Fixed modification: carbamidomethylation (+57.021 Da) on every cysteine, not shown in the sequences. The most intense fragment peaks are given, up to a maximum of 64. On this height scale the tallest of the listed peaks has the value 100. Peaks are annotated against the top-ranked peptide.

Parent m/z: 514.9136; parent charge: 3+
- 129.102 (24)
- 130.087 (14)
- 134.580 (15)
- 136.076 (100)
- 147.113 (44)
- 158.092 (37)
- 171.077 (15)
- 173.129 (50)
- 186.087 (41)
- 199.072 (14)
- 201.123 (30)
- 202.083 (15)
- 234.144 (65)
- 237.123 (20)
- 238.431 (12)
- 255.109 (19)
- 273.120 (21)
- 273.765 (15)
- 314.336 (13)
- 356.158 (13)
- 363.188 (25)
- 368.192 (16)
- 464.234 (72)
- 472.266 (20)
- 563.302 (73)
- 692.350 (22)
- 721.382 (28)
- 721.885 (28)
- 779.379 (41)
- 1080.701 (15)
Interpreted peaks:
ion	m/z
y(1)-H2O	129.10
y(1)-NH3	130.09
imm Y	136.08
y(1)	147.11
a(2)	158.09
internal SI-CO	173.13
b(2)	186.09
internal SI	201.12
internal NS	202.08
y(2)	234.14
b(3)-H2O	255.11
b(3)	273.12
y(3)	363.19
b(4)-H2O	368.19
y(4)	464.23
y(5)	563.30
y(6)	692.35
y(7)	779.38
Candidate: NASITYNSEVTESK
Match probability: 99%
Competing matches: -
Monoisotopic mass: 1541.7209 Da; Precursor mass error: -1.3 ppm; Bond coverage: 9 of 13; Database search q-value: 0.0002; Protein match: Kinesin-like protein KIF20B isoform X1 (LOC113499871, A0A7E5W7P1); Protein positions: 723-736; Precursor neutral mass: 1541.719 Da

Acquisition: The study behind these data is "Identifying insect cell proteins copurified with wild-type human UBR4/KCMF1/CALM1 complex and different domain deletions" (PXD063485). Source species: Trichoplusia ni. The sample: strain: High Five cells; material: purified recombinant human UBR4/KCMF1/CALM1 complex with copurified insect proteins; extract: HisTrap affinity and size-exclusion purification. The protease here was trypsin. Instrument and fragmentation method: Orbitrap Exploris 480, HCD.